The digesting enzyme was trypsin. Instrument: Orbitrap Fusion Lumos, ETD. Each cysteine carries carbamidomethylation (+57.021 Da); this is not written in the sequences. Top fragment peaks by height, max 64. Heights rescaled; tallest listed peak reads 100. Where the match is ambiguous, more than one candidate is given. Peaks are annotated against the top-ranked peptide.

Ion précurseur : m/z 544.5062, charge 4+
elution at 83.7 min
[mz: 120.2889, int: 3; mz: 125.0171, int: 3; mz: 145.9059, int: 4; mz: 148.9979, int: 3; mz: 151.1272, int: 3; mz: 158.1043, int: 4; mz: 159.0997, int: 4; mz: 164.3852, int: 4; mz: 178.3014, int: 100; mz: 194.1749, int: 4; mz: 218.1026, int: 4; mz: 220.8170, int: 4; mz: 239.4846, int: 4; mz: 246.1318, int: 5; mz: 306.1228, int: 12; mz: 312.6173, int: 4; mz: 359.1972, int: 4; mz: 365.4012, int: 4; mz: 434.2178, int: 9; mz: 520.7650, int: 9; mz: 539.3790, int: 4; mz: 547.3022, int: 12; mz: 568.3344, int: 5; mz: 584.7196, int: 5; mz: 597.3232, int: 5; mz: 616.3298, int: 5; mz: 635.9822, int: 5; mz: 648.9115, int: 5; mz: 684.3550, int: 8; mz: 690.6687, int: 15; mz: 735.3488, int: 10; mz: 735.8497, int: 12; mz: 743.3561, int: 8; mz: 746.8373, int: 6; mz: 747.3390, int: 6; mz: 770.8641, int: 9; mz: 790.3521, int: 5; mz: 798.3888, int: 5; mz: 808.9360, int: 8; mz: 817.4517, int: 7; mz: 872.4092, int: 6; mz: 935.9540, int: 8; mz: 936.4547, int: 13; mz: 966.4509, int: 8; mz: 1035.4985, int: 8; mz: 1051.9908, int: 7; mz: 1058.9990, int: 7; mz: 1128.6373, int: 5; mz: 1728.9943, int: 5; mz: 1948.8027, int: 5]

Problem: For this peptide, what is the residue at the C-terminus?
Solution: R = arginine.

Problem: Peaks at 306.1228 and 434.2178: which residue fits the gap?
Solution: Delta = 128.0950; match: lysine (K) (residue mass 128.0950).

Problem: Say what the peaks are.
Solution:
159.0997	z1 +R
246.1318	z2 +S
597.3232	z5 +LTH
684.3550	z6 +S
520.7650	z10(2+)
735.3488	z13(2+) +DQW
935.9540	z16(2+) +KIC
306.1228	c2 +CQ
434.2178	c3 +K
547.3022	c4 +I
746.8373	c12(2+)
790.3521	c13(2+) +S
735.8497	z13(2+) iso1
747.3390	c12(2+) iso1
936.4547	z16(2+) iso1

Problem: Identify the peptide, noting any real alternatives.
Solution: CQKICDQWDALGSLTHSR
P(correct): 0.99

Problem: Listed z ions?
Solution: z1, z2, z5, z6, z10, z13 and z16.

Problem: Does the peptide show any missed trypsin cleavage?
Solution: 1 (after K3).

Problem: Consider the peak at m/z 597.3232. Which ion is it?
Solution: Identity of m/z 597.3232: z5 - the last 5 residues (LTHSR), charge 1+.

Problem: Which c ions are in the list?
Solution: c2, c3, c4, c12 and c13.